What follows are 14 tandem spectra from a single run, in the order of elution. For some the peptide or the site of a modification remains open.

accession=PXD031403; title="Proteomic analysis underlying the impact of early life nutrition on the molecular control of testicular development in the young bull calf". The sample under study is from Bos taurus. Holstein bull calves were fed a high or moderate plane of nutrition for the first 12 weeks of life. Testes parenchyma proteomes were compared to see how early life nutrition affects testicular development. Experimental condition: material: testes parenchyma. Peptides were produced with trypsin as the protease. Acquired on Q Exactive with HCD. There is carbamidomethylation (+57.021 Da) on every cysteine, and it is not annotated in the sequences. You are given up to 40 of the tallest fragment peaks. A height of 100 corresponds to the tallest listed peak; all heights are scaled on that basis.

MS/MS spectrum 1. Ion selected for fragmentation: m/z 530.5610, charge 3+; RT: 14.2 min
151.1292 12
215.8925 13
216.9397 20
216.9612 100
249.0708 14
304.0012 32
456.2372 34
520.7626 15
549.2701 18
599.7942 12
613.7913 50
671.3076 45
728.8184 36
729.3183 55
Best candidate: KDFEPFDFTVDDD, very low, 25%
Fragment matches: 729.3183 = b12^2 13C, 613.7913 = b10^2, 671.3076 = b11^2, 728.8184 = b12^2, 249.0708 = y2

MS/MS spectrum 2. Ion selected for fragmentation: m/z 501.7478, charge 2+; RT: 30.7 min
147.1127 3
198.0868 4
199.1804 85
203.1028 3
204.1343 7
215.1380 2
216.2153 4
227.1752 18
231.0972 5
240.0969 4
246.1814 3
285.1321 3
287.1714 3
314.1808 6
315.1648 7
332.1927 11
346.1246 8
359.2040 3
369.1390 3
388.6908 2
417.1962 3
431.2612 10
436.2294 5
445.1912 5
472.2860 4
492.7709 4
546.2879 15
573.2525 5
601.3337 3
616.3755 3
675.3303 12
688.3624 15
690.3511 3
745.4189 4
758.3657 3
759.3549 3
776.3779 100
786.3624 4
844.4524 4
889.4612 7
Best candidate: FHDIEDVK, fairly high, 90%
Fragment matches: 147.1127 = y1, 246.1814 = y2, 285.1321 = b2
Looks chimeric with: LITEDVQGK [z=2] - 204.1343 = y2, 227.1752 = b2, 332.1927 = y3, 431.2612 = y4, 546.2879 = y5, 675.3303 = y6, 776.3779 = y7, 889.4612 = y8

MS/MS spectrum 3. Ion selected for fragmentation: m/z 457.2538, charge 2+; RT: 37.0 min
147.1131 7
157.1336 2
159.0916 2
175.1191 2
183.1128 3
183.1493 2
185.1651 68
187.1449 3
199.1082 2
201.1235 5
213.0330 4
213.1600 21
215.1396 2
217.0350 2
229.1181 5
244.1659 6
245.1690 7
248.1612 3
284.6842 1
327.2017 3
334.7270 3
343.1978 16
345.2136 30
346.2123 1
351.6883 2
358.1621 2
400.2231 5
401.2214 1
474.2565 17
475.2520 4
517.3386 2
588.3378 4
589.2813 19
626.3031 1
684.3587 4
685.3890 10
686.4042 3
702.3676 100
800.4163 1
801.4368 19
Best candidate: LDPLEQAK, fairly high, 90%
Fragment matches: 343.1978 = y6^2, 685.3890 = y6, 147.1131 = y1, 201.1235 = a2, 229.1181 = b2, 588.3378 = y5, 475.2520 = y4, 346.2123 = y3, 800.4163 = y7

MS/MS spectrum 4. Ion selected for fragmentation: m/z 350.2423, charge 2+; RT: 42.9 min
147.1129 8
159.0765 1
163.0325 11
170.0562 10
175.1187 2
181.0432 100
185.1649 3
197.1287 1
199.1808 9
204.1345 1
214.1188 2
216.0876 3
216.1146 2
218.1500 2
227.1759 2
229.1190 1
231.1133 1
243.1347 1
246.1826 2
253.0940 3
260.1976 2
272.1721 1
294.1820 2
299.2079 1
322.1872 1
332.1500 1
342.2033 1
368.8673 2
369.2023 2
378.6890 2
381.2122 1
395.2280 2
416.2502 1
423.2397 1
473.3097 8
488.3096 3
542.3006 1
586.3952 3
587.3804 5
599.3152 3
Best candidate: LLAAALK, medium, 75% / ILAAAIK, very low, 20%
I/L variants: identical fragment masses.
Fragment matches (best match): 199.1808 = a2, 473.3097 = y5, 147.1129 = y1, 586.3952 = y6, 227.1759 = b2, 260.1976 = y2

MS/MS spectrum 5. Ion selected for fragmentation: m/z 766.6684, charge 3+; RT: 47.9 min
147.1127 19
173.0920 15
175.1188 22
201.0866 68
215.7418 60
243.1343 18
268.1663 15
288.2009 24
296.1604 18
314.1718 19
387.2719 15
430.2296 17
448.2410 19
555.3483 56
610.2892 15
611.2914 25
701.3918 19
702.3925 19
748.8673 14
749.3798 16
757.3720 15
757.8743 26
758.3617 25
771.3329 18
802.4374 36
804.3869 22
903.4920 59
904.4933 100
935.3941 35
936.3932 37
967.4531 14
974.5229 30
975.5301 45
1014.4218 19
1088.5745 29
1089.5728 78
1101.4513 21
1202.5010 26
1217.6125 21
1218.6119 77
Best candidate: APQVSSYAYETSDQCYTAEK, fairly high, 90%
Fragment matches: 1202.5010 = y10, 804.3869 = b8, 1101.4513 = y9, 448.2410 = y4, 147.1127 = y1, 1014.4218 = y8, 771.3329 = y6, 430.2296 = y4-H2O, 967.4531 = b9

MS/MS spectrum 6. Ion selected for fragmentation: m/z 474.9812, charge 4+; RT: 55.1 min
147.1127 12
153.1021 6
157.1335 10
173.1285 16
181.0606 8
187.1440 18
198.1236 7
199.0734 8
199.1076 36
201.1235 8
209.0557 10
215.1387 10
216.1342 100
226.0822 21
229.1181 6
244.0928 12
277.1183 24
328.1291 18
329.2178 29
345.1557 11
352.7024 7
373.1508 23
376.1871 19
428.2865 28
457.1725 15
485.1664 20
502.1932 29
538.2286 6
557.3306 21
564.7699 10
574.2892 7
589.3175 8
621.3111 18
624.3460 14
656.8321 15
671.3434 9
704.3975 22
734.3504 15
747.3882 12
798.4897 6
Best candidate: unassigned

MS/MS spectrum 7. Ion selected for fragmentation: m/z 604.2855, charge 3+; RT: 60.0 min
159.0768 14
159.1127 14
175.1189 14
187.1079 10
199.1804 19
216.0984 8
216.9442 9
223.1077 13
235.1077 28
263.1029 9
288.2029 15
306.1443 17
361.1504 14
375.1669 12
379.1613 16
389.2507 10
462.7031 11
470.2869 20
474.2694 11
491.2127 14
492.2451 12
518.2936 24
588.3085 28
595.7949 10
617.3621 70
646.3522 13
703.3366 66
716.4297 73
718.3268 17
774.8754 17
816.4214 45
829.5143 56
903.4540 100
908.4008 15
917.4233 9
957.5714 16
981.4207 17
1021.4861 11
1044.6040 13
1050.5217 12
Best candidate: DFLEQTRAEADTVCR, low, 60%
Fragment matches: 235.1077 = a2, 774.8754 = y13^2, 718.3268 = y12^2, 175.1189 = y1, 263.1029 = b2
Looks chimeric with: YSQLVVETIR [z=2] - 288.2029 = y2, 379.1613 = b3, 389.2507 = y3, 492.2451 = b4, 518.2936 = y4, 617.3621 = y5, 716.4297 = y6, 829.5143 = y7, 957.5714 = y8, 1044.6040 = y9

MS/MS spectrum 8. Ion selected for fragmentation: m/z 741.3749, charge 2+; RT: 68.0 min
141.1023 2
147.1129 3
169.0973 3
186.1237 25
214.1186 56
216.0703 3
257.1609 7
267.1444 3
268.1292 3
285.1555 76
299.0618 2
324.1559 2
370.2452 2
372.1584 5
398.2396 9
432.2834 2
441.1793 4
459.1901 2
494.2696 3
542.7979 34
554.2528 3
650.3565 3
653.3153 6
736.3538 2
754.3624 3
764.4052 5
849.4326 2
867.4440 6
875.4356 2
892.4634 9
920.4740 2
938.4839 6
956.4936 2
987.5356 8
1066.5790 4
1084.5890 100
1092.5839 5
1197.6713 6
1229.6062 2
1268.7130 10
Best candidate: EIM[Oxidation]SLQNSFQLR, fairly high, 90%
Fragment matches: 892.4634 = y7, 987.5356 = y8-H2O, 764.4052 = y6, 1092.5839 = y9, 372.1584 = b3-H2O, 650.3565 = y5, 494.2696 = y8-H2O^2, 459.1901 = b4-H2O, 875.4356 = y7-NH3
Looks chimeric with: NVALPPETEVTLAK [z=2] - 147.1129 = y1, 214.1186 = b2, 285.1555 = b3, 398.2396 = b4, 432.2834 = y4, 1084.5890 = y10, 1197.6713 = y11, 1268.7130 = y12

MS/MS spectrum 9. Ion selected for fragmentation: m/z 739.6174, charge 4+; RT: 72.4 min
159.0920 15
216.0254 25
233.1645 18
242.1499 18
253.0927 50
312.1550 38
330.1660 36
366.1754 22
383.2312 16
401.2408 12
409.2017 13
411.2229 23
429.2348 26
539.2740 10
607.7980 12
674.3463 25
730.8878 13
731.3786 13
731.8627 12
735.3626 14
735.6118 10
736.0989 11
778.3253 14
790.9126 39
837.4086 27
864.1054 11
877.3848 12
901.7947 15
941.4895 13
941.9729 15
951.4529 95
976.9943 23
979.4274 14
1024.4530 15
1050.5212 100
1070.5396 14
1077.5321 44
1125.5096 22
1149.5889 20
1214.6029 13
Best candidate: DHLAAATHWASVDPAVVHPELNGAAYSR, fairly high, 90%
Fragment matches: 253.0927 = b2, 1077.5321 = y10, 790.9126 = y15^2, 312.1550 = internal VDP, 976.9943 = y19^2, 366.1754 = b3, 901.7947 = y26^3, 159.0920 = Imm-W, 735.3626 = parent-NH3^4, 1214.6029 = y11, 409.2017 = b8^2, 941.4895 = y18^2, 607.7980 = y11^2, 864.1054 = y25^3, 539.2740 = y10^2, 735.6118 = parent-NH3^4 13C
Looks chimeric with: ESLVVNYEDLAAR [z=2] - 330.1660 = b3, 429.2348 = b4, 674.3463 = y6, 837.4086 = y7, 951.4529 = y8, 1050.5212 = y9, 1149.5889 = y10

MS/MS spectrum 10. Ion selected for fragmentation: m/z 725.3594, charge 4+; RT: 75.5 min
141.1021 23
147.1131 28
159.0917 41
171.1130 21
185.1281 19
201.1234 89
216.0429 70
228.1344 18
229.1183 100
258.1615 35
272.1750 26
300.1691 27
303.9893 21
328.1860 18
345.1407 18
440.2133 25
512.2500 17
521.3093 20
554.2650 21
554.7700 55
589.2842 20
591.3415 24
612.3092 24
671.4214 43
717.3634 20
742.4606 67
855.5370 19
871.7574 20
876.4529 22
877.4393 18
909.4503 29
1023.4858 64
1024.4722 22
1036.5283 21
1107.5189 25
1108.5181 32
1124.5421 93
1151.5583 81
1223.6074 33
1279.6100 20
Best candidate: WVGGHHPCFIIAEIGQNHQGDLDVAK, low, 50%
Fragment matches: 201.1234 = y2-NH3, 159.0917 = Imm-W, 258.1615 = a2, 147.1131 = y1, 871.7574 = y24^3, 717.3634 = y7

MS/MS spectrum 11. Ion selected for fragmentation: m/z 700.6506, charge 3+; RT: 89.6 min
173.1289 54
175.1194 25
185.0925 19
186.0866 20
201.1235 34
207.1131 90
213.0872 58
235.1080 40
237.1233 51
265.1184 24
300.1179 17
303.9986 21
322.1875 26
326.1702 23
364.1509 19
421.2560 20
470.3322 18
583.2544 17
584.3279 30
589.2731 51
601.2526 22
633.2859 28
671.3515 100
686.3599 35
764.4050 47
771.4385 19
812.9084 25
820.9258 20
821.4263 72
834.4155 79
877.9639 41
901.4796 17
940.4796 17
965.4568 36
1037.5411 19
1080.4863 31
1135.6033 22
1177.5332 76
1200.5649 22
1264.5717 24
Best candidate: SFESTVGQSPDMYSYVFR, high, 99%
Fragment matches: 671.3515 = y5, 207.1131 = a2, 834.4155 = y6, 1177.5332 = y9, 213.0872 = internal PD, 173.1289 = internal TV-CO, 589.2731 = y9^2, 235.1080 = b2, 965.4568 = y7, 201.1235 = internal TV, 1080.4863 = y8, 633.2859 = b6-H2O, 322.1875 = y2, 175.1194 = y1, 1264.5717 = y10, 186.0866 = internal GQ, 421.2560 = y3, 364.1509 = b3, 185.0925 = internal SP, 300.1179 = internal SPD

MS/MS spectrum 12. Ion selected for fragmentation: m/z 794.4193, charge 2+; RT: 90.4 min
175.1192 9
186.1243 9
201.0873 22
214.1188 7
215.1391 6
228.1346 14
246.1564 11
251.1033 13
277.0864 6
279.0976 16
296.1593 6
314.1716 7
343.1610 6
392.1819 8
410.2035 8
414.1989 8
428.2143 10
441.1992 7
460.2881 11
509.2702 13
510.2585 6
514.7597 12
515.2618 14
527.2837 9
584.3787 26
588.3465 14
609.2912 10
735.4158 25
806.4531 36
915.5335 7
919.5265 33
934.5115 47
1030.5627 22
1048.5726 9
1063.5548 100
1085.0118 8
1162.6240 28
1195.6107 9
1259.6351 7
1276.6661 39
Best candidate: ELDTVDSMIPQVIK, low, 60%
Fragment matches: 584.3787 = y5, 1030.5627 = y9, 441.1992 = b4-H2O, 915.5335 = y8, 215.1391 = a2
Looks chimeric with: EAINVEQAFQTIAR [z=2] - 175.1192 = y1, 201.0873 = b2, 246.1564 = y2, 314.1716 = b3, 428.2143 = b4, 460.2881 = y4, 527.2837 = b5, 588.3465 = y5, 735.4158 = y6, 806.4531 = y7, 934.5115 = y8, 1063.5548 = y9, 1162.6240 = y10, 1276.6661 = y11

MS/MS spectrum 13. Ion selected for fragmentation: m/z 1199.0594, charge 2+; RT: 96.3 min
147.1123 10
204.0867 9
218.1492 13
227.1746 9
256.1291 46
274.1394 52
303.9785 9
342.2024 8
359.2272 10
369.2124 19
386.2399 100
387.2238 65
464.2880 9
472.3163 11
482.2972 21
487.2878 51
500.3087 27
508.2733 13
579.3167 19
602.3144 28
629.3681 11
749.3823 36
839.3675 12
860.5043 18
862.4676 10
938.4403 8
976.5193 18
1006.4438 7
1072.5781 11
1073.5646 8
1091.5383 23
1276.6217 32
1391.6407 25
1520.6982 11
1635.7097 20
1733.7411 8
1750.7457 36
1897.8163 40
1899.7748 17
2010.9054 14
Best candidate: SSVLLFDDEDGQDNLFDTPAAK, high, 99%
Fragment matches: 386.2399 = y4, 387.2238 = b4, 274.1394 = b3, 487.2878 = y5, 256.1291 = b3-H2O, 1897.8163 = y17, 749.3823 = y7, 1750.7457 = y16, 1276.6217 = y12, 602.3144 = y6, 500.3087 = b5, 1391.6407 = y13, 1091.5383 = y10, 482.2972 = b5-H2O, 1635.7097 = y15, 369.2124 = b4-H2O, 976.5193 = y9, 2010.9054 = y18, 218.1492 = y2, 1520.6982 = y14, 629.3681 = b6-H2O, 472.3163 = a5, 359.2272 = a4, 147.1123 = y1, 862.4676 = y8, 227.1746 = internal LL, 1733.7411 = y16-NH3

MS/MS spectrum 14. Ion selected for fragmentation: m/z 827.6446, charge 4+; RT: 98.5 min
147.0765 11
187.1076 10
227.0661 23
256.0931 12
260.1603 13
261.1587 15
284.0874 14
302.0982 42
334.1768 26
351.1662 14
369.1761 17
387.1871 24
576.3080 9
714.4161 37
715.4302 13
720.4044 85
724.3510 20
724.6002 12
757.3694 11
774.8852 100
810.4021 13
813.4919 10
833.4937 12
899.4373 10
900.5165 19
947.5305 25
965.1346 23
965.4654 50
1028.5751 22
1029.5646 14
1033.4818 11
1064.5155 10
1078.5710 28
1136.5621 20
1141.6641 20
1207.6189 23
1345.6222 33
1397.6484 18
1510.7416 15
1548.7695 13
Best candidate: EDGLPTGYLFVWHEDPPAHLFEHMDLNK, fairly high, 90%
Fragment matches: 774.8852 = y13^2, 965.4654 = y16^2, 302.0982 = b3, 227.0661 = b2-H2O, 965.1346 = y24^3, 261.1587 = y2, 284.0874 = b3-H2O, 1548.7695 = y13, 1033.4818 = y8, 757.3694 = y6
Looks chimeric with: SVFLEMNIPYSVVR [z=2] - 187.1076 = b2, 334.1768 = b3, 576.3080 = b5, 720.4044 = y6, 833.4937 = y7, 947.5305 = y8, 1078.5710 = y9, 1207.6189 = y10